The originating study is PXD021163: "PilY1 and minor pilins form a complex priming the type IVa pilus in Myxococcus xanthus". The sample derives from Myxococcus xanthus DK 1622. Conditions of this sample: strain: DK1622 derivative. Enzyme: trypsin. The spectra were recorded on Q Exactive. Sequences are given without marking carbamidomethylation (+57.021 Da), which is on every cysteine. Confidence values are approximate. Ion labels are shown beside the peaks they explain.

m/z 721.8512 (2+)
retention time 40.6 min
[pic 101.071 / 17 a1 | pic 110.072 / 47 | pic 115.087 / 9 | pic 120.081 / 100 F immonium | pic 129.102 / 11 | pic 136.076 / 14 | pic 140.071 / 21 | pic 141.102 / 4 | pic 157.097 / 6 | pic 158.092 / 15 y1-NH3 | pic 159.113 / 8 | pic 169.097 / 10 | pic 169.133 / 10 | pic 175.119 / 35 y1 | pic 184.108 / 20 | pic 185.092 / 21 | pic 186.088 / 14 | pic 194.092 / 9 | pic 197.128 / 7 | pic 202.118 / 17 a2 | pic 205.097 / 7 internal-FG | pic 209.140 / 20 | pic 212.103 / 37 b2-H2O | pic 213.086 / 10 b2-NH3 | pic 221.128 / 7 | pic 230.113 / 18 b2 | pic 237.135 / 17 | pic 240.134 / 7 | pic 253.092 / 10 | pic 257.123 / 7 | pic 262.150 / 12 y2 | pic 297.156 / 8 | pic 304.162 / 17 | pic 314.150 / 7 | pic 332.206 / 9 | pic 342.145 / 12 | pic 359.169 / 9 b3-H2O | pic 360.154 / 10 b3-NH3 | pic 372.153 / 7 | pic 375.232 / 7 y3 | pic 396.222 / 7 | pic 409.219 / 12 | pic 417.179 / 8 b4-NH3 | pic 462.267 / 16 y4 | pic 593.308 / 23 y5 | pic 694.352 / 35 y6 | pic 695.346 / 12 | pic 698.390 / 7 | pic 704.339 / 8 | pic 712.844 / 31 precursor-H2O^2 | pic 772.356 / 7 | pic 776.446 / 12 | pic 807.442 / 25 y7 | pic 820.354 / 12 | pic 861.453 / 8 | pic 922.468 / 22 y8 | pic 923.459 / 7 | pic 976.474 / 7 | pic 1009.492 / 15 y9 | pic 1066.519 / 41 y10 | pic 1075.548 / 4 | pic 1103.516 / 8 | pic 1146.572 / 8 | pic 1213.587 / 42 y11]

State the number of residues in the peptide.
Residue count: 13.

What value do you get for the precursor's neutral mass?
Taking the proton mass 1.00728 off the m/z and then multiplying by 2 gives 1441.688 Da.

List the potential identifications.
#1 QTFGSDLTMSLSR, 0.99

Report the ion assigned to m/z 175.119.
The signal at m/z 175.119 corresponds to y1, namely the last residue (R), charge 1+.

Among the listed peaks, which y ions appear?
y1, y2, y3, y4, y5, y6, y7, y8, y9, y10 and y11.

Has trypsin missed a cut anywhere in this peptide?
Zero missed sites.

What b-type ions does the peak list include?
b2.